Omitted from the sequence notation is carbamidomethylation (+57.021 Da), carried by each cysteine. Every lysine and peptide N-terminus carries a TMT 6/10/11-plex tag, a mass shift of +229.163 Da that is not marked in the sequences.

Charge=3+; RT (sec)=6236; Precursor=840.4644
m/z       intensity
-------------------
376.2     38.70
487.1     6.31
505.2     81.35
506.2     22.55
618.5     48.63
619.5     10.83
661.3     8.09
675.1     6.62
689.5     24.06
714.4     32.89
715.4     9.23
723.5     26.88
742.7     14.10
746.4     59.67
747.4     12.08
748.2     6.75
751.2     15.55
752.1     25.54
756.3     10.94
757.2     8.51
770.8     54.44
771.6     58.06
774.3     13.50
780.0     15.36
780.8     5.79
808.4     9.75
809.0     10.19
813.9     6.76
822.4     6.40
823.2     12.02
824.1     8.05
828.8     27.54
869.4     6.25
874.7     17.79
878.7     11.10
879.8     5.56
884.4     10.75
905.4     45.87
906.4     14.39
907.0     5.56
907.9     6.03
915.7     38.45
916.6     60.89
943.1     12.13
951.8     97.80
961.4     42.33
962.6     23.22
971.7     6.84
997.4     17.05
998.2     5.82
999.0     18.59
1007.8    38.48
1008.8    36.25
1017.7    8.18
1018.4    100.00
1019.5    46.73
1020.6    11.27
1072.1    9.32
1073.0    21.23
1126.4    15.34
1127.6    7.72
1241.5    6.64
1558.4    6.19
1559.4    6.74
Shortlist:
1. SGDATLMLPTQTISQGAIEK [99%]
Modifications: only the fixed ones; Molecular formula: C103[13C]8H189N25[15N]2O36S; Calculated mass: 2518.3718 Da; Error: -0.2 ppm; Intensity explained: 69%; Protein: Carbamoyl-phosphate synthase [ammonia], mitochondrial (Cps1, Q8C196)
Marked peaks:
| m/z | ion |
|---|---|
| 376.2 | y1 |
| 505.2 | y2 |
| 618.5 | y3 |
| 689.5 | y4 |
| 746.4 | y5 |
| 874.7 | y6 |
| 961.4 | y7 |
| 751.2 | y12^2 |
| 808.4 | y13^2 |
| 661.3 | b5 |
| 774.3 | b6 |
| 905.4 | b7 |
| 1018.4 | b8 |
| 723.5 | b12^2 |
| 780.0 | b13^2 |
| 823.2 | b14^2 |
| 915.7 | b16^2 |
| 951.8 | b17^2 |
| 1007.8 | b18^2 |
| 1073.0 | b19^2 |
| 971.7 | y16-H2O^2 |
| 756.3 | b6-H2O |
| 714.4 | b12-H2O^2 |
| 770.8 | b13-H2O^2 |
| 878.7 | b15-H2O^2 |
| 907.0 | b16-H2O^2 |
| 999.0 | b18-H2O^2 |
| 506.2 | y2 13C |
| 619.5 | y3 13C |
| 747.4 | y5 13C |
| 906.4 | b7 13C |
| 1019.5 | b8 13C |

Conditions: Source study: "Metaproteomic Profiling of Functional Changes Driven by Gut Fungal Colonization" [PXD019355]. Sample: Mus musculus. Conditions of this sample: material: jejunal tissue. The protein sample was treated with trypsin for digestion. MS instrument: Orbitrap Fusion Lumos | fragmentation: CID. Expect fragment mass errors of up to 0.5 m/z.